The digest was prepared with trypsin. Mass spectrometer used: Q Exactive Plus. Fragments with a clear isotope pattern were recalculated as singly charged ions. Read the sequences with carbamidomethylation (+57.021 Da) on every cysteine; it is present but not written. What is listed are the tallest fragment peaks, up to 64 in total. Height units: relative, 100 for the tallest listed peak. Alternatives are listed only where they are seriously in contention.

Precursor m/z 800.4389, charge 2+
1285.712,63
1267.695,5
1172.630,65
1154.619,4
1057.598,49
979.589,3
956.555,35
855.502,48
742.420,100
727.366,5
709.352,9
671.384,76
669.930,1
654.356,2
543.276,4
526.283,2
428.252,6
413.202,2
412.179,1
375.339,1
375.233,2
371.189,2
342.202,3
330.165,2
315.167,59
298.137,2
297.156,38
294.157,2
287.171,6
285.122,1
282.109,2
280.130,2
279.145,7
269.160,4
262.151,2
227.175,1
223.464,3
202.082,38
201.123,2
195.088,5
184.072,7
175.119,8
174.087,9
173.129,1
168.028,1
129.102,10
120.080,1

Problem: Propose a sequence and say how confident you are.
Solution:
- NSILDTTIAPAQISR	firm

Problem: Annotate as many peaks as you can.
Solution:
  742.420 y7
  671.384 y6
  1172.630 y11
  1285.712 y12
  315.167 b3
  1057.598 y10
  855.502 y8
  297.156 b3-H2O
  202.082 b2
  956.555 y9
  174.087 a2
  175.119 y1
  184.072 b2-H2O
  428.252 b4
  287.171 a3
  727.366 b7-H2O
  1267.695 y12-H2O
  1154.619 y11-H2O
  543.276 b5
  342.202 ILD internal
  375.233 y3
  262.151 y2
  201.123 SI internal
  298.137 b3-NH3
  654.356 y6-NH3
  330.165 LDT internal
  227.175 IL internal
  173.129 SI-CO internal